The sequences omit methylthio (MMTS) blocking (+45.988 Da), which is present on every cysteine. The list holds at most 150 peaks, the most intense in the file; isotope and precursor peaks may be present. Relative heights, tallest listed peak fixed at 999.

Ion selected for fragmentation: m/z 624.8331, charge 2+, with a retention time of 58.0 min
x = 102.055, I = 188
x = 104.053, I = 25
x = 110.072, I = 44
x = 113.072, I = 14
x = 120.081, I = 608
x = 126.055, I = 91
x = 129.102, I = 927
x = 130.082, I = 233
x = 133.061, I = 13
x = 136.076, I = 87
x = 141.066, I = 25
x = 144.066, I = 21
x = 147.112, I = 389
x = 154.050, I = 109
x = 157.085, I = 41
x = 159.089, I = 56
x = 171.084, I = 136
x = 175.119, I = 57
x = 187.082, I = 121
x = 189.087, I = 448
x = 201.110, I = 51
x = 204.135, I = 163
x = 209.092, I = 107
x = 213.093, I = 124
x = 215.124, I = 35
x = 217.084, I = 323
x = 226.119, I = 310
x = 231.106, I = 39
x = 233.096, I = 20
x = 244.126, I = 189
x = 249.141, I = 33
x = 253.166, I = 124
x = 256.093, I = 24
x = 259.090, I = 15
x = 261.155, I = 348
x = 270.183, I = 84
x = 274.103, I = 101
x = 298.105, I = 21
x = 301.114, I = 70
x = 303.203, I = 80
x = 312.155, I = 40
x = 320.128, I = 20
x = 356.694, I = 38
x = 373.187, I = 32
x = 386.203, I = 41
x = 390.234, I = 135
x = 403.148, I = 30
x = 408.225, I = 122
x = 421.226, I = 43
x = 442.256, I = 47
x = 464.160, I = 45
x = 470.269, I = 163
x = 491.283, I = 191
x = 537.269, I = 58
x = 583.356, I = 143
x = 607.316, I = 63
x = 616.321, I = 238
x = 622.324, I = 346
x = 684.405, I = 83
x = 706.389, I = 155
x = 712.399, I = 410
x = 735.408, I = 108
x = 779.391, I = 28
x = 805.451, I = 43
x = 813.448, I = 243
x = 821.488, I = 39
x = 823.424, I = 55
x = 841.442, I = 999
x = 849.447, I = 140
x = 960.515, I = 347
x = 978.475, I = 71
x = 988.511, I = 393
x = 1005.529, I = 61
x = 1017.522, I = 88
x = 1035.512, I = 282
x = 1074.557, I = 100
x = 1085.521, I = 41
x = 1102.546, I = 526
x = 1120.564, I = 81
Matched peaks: 147.112 y(1) +K, 261.155 y(2) +N, 408.225 y(3) +F, 537.269 y(4) +E, 779.391 y(6) +LE, 470.269 b(4), 583.356 b(5) +L, 712.399 b(6) +E, 841.442 b(7) +E, 421.226 b(7)++, 988.511 b(8) +F, 1102.546 b(9) +N, 129.102 y(1)-H2O, 244.126 y(2)-NH3, 253.166 b(2)-NH3, 823.424 b(7)-H2O, 1085.521 b(9)-NH3, 684.405 a(6), 813.448 a(7), 960.515 a(8), 1074.557 a(9), 616.321 parent-NH3++, 102.055 immonium E, 120.081 immonium F
Best match: LRAELEEFNK, probability 99%
Mods: none
Molecular formula: C55H89N15O18
Error: +0.5 ppm
Explained intensity: 56%
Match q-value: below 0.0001
Protein match: Lamin-B2 (LMNB2, P14732)
Residues: 103-112
Order not fixed by the main ion series: L1-E4

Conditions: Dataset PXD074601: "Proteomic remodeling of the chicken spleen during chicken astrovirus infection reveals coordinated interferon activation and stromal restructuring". The specimen is from Gallus gallus. Recorded for this sample: strain: specific-pathogen-free White Leghorn; material: spleen; time: 4 days post-infection. The sample was digested using trypsin. Recorded on Q Exactive.